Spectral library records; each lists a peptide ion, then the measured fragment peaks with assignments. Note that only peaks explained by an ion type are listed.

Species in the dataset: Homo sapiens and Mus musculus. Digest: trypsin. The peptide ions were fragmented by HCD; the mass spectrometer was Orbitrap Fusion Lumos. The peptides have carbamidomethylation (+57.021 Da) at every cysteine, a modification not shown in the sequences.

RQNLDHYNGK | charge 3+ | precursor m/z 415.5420
147.113;94 = y(1)
204.134;24 = y(2)
382.693;43 = b(6)(2+)
399.210;75 = b(3)
481.242;33 = y(4)
512.296;28 = b(4)
618.303;20 = y(5)
627.321;100 = b(5)
764.380;36 = b(6)
ID confidence: 0.99

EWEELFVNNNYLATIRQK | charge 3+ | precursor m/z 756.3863
241.082;17 = EE-H2O internal
259.092;45 = EE internal
288.134;36 = a(2)
298.119;67 = b(2)-H2O
316.129;14 = b(2)
372.177;11 = EEL internal
427.161;35 = b(3)-H2O
431.273;17 = y(3)
544.357;12 = y(4)
556.204;38 = b(4)-H2O
645.404;23 = y(5)
659.349;10 = y(11)-NH3(2+)
667.862;54 = y(11)(2+)
716.441;52 = y(6)
717.396;51 = y(12)(2+)
717.898;56 = y(12)(2+) iso1
782.418;15 = y(13)-NH3(2+)
790.930;100 = y(13)(2+)
829.525;43 = y(7)
847.472;51 = y(14)(2+)
847.973;58 = y(14)(2+) iso1
903.486;13 = y(15)-NH3(2+)
911.991;39 = y(15)(2+)
912.492;53 = y(15)(2+) iso1
968.008;15 = y(16)-NH3(2+)
976.514;43 = y(16)(2+)
977.015;58 = y(16)(2+) iso1
992.588;24 = y(8)
1106.629;13 = y(9)
1220.672;17 = y(10)
1334.714;36 = y(11)
1433.783;12 = y(12)
ID confidence: 0.99